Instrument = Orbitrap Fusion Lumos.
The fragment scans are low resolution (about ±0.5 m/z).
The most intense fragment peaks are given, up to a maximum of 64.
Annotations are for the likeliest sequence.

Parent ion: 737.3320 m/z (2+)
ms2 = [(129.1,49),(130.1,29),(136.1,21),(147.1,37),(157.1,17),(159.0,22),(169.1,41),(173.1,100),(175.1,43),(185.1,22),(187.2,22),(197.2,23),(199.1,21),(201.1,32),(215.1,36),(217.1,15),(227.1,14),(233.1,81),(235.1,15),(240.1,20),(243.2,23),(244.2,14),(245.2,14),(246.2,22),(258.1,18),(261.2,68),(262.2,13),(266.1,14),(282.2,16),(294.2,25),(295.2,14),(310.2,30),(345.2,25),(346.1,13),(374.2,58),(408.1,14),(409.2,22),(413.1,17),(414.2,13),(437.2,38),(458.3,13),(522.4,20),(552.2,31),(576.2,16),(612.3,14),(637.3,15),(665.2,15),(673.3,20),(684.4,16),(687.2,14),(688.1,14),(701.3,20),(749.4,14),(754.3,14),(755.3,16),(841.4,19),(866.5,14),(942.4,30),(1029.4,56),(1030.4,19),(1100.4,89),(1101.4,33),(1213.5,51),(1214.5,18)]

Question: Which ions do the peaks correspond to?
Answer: 175.1 = y1, 437.2 = y3, 552.2 = y4, 754.3 = y6, 841.4 = y7, 942.4 = y8, 1029.4 = y9, 1100.4 = y10, 1213.5 = y11, 261.2 = b2, 374.2 = b3, 157.1 = y1-H2O, 233.1 = a2, 1030.4 = y9 iso1, 1101.4 = y10 iso1, 1214.5 = y11 iso1

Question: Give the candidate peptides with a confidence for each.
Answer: M(+15.99)LLASTSSDDFDR
Assignment confidence: high, 99%

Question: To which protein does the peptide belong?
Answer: Pleckstrin homology-like domain family B member 2 (Phldb2, Q8K1N2), residues 340 to 352.

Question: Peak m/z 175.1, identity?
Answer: m/z 175.1 corresponds to y1, i.e. the last residue (R), charge 1+.